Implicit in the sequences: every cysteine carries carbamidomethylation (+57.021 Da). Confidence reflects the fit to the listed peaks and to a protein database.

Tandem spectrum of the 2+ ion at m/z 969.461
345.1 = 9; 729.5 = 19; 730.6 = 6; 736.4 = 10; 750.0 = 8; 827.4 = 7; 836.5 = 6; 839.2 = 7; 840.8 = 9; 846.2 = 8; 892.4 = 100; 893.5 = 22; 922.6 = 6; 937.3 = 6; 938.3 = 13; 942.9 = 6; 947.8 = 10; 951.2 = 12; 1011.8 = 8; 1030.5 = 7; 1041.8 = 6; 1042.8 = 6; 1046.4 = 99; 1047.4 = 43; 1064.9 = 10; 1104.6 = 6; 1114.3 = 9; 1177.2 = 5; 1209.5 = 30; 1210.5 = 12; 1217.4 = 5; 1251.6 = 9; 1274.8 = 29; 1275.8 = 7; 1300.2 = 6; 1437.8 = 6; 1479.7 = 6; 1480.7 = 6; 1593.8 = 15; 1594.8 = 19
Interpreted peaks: 345.1: y3, 1046.4: y9, 1209.5: y10, 840.8: y14²⁺, 729.5: b7, 892.4: b8, 1104.6: b10, 1251.6: b11, 1479.7: b13, 1593.8: b14, 730.6: b7+i, 893.5: b8+i, 1047.4: y9+i, 1210.5: y10+i, 1480.7: b13+i
Matches: {"GVTTKELYPDFDLNPND": 0.99}
Chemical formula: C86H128N20O31 | Monoisotopic mass: 1936.9054 Da | Intensity explained: 64% | Bonds covered: 7 of 16

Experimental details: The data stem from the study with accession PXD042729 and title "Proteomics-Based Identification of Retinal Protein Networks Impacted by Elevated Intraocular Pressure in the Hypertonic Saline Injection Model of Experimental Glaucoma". Species sampled: Rattus norvegicus. Protease: trypsin. The experiment used LTQ Orbitrap Velos as its mass spectrometer. Low-resolution MS/MS; allow 0.5 m/z on fragment masses.